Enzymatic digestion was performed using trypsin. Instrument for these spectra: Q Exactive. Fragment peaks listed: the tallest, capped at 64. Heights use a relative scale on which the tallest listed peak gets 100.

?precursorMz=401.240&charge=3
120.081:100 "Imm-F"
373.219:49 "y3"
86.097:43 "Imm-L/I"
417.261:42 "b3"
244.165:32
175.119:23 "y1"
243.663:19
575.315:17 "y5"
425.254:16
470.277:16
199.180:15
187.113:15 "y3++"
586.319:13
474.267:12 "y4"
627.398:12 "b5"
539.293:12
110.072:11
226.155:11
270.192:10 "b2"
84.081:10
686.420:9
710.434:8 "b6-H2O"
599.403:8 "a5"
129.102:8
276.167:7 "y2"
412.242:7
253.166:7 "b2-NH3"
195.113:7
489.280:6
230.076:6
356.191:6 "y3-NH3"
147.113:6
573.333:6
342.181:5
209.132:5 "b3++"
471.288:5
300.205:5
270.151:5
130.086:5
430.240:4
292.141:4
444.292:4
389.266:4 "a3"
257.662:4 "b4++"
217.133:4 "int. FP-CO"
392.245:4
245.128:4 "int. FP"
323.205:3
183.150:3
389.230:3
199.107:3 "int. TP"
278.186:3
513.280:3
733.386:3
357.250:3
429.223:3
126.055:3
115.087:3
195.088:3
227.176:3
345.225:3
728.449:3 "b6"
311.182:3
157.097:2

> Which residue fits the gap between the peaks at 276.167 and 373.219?
The separation is 97.052, consistent with proline (P) at residue mass 97.053.

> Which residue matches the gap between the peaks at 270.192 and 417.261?
Observed 147.069, residue mass 147.068, matched to phenylalanine (F).

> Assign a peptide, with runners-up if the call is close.
LRFPLTTPTR [99%]
Probably co-isolated: KPPFFDNLPK (3+), giving 147.11 y1; 226.16 b2; 244.17 y2; 323.21 b3; 357.25 y3; 470.28 b4; 586.32 y5; 733.39 y6